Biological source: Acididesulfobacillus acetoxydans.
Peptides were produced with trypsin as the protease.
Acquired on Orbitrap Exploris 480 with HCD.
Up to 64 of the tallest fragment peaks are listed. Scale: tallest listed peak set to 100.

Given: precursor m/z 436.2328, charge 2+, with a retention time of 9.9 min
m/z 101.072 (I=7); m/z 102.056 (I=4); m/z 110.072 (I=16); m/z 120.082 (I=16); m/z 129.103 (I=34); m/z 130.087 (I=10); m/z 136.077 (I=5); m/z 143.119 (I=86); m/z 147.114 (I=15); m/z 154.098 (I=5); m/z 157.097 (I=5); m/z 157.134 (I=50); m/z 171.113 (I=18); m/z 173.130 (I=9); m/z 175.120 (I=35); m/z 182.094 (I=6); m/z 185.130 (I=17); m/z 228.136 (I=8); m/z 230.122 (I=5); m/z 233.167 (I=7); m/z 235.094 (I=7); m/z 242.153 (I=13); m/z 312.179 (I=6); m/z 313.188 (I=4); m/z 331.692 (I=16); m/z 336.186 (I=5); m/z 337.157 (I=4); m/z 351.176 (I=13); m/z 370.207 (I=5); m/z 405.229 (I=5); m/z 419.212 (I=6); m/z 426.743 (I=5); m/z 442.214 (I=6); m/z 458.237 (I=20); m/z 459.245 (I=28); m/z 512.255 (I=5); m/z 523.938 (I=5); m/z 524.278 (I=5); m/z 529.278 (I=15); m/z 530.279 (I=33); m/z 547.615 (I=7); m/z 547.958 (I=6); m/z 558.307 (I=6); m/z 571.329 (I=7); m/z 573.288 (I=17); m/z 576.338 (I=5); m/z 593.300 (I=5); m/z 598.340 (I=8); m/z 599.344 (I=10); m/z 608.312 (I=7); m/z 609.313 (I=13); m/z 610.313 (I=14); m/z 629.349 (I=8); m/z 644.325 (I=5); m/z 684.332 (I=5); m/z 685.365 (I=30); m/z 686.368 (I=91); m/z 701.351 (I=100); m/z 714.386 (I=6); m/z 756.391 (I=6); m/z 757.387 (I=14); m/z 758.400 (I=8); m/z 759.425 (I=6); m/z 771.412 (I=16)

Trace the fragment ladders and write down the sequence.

Precursor m/z 436.2328 at 2+ works out to 870.451 Da neutral mass.

y series, C-terminal residue first, counted from water plus a proton (19.018):
y1 175.120: +156.102 = R
y2 312.179: +137.059 = H
y3 459.245: +147.066 = F
y4 573.288: +114.043 = N
y5 644.325: +71.037 = A
y6 701.351: +57.026 = G
From the final y ion to the full peptide (MH+): 170.11 = a mass that would fit A + V, or G + L/I

The b ions, taken from the N-terminus, build up from a proton (1.007):
b2 171.113: +170.106 = a mass that would fit A + V, or G + L/I
b3 228.136: +57.023 = G

Partial sequence: [gap 170.106]GANFHR.

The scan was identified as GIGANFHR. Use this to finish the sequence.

170.106: GI, 170.106 by calculation
The whole peptide comes to 870.446 Da, against 870.451 measured.

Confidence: 99%
Marked peaks: 701.351 [y6] | 143.119 [a2] | 175.120 [y1] | 459.245 [y3] | 171.113 [b2] | 573.288 [y4] | 120.082 [F immonium] | 110.072 [H immonium] | 351.176 [y6^2] | 242.153 [IGA internal] | 228.136 [b3] | 442.214 [y3-NH3] | 312.179 [y2] | 684.332 [y6-NH3] | 644.325 [y5]